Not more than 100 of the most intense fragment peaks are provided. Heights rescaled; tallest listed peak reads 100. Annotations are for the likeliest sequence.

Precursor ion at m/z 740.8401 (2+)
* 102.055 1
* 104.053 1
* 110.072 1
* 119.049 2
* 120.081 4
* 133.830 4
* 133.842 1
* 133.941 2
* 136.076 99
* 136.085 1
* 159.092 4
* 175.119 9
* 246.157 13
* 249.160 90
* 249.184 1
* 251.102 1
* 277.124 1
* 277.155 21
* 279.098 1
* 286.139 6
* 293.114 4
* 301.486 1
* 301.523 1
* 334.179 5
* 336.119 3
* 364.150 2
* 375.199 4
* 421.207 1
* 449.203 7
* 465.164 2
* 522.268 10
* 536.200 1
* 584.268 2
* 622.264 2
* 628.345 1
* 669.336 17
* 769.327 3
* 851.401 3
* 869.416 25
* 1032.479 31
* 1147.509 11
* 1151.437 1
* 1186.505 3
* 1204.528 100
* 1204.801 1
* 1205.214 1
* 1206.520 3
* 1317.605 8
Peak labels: y1 = 175.119, y2 = 246.157, y3 = 375.199, y4 = 522.268, y5 = 669.336, y7 = 869.416, y8 = 1032.479, y9 = 1147.509, y10 = 1204.528, y11 = 1317.605, b2 = 277.155, b3 = 334.179, b4 = 449.203, y7-H2O = 851.401, a2 = 249.160, a4 = 421.207, internal-DY-CO = 251.102, internal-DY = 279.098, internal-LGD = 286.139, internal-YE = 293.114, internal-GDY = 336.119, internal-YEA = 364.150, internal-GDYE = 465.164, E immonium = 102.055, F immonium = 120.081, Y immonium = 136.076
Top hit: YLGDYEAFFEAR
Probability: 0.99
Formula: C70H93N15O21 | Error: -0.9 ppm | Bond coverage: 10 of 11 | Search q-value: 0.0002 | Neutral mass: 1479.666 Da | Stretches of unproven order: E6-A7

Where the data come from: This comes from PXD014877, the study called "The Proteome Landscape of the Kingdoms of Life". Sample details: organism: Gallus gallus; fraction: high-pH fraction 7. Protease: trypsin. Note that the data were acquired on Q Exactive with HCD fragmentation.